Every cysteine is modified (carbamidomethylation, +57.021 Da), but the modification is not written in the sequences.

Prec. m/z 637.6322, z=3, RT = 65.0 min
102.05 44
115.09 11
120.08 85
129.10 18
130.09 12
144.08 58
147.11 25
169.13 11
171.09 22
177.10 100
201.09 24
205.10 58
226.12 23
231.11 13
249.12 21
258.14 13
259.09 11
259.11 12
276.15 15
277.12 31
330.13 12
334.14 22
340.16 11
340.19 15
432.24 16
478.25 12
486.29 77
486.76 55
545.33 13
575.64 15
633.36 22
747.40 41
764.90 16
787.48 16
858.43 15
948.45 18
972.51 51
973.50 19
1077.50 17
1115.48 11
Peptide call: GFEFEAEEPQNFPLEK [0.99]
PTMs: none; Error: +0.7 ppm; Intensity explained: 76%; Cleavages seen: 8 of 15; Order taken from the database: G1-F2, F4-E8, P9-Q10, P13-L14
Assignments: {"a2": 177.10, "imm F": 120.08, "y4": 486.29, "b2": 205.10, "y8 2+": 486.76, "y8": 972.51, "imm E": 102.05, "y6": 747.40, "FE internal": 277.12, "y1": 147.11, "EA internal": 201.09, "PQ internal": 226.12, "y5": 633.36, "b3": 334.14, "FE-CO internal": 249.12, "y1-H2O": 129.10, "y2": 276.15, "PLE internal": 340.19, "y7-NH3": 858.43, "y2-H2O": 258.14, "y1-NH3": 130.09, "y8-NH3 2+": 478.25, "FE-H2O internal": 259.11, "EAE internal": 330.13, "PQN internal": 340.16, "EE internal": 259.09}

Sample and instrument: The sample was obtained from Actinia fragacea. Conditions of this sample: material: nematocysts; extract: SDT buffer protein extract, trypsin digest. Digestion protease: trypsin. The mass spectrometer was Q Exactive HF.